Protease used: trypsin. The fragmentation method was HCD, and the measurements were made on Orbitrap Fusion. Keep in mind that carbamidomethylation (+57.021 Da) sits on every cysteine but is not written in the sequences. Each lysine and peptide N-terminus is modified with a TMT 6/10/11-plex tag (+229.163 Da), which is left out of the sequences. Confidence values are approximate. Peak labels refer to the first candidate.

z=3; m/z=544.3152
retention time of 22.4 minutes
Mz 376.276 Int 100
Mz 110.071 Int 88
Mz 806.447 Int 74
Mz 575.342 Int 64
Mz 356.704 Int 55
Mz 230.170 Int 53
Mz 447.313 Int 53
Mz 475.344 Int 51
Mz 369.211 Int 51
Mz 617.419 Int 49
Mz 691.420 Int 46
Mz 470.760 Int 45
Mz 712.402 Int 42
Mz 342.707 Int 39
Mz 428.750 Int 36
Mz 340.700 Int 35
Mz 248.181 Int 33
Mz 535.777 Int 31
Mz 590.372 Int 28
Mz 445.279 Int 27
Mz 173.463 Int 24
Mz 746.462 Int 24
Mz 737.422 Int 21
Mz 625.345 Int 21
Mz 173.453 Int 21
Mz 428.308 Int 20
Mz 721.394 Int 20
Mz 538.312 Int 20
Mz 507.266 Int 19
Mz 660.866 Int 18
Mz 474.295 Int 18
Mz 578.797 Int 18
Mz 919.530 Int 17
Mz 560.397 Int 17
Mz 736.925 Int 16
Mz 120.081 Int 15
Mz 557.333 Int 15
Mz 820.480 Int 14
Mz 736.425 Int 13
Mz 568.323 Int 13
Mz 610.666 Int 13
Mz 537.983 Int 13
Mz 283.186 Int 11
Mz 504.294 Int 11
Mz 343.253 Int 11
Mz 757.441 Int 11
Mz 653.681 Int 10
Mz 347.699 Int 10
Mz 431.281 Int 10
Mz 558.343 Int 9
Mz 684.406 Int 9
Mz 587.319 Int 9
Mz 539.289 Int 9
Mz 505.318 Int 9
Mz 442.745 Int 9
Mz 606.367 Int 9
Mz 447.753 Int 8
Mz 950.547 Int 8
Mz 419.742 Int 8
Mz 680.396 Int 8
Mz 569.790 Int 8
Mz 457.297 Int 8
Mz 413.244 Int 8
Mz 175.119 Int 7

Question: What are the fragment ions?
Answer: y1+ +K (376.28), y2+ +V (475.34), y3+ +D (590.37), y4+ +T (691.42), y5+ +D (806.45), y6+ +L (919.53), b1+ +L (343.25), b2+ +M (474.30), b3+ +T (575.34), b4+ +H (712.40), b4++ (356.70), b5++ +L (413.24), b6++ +D (470.76), b8++ +TD (578.80), b3-H2O+ (557.33), b4-H2O++ (347.70), b8-H2O++ (569.79), a4+ (684.41), prec-H2O+++ (538.31), H immonium (110.07), whole tag (230.17)

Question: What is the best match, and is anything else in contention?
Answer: LMTHLDTDVK - secure